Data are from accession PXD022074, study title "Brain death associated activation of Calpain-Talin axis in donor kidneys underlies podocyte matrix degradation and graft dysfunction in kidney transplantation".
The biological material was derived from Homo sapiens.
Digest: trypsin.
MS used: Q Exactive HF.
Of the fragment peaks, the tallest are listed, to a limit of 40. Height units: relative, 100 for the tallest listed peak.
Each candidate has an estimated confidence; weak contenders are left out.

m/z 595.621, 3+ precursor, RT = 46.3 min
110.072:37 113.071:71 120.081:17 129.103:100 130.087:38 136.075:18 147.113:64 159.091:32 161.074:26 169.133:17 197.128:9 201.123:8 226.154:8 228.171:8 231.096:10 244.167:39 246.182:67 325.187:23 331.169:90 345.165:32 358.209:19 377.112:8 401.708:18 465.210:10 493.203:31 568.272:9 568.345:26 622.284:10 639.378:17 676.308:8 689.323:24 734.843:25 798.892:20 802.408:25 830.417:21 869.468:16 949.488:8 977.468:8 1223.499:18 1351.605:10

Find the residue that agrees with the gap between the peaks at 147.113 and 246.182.
Here the gap is 99.069, a match for valine (V) with its residue mass of 99.068.

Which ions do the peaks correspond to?
y1 = 147.113 | y2 = 246.182 | y5 = 622.284 | y11^2 = 734.843 | y12^2 = 798.892 | b7 = 830.417 | b8 = 977.468 | y1-H2O = 129.103 | y1-NH3 = 130.087 | y2-H2O = 228.171 | a2 = 161.074 | a8 = 949.488 | internal-C[Carbamidomethyl]TD = 377.112 | Imm-F = 120.081 | Imm-W = 159.091

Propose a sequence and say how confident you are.
1. GMKDRLEFWC[Carbamidomethyl]TDVK (confidence 0.99)

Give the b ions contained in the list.
b7 and b8.

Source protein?
26S proteasome non-ATPase regulatory subunit 13 (PSMD13, Q9UNM6), residues 348 to 361.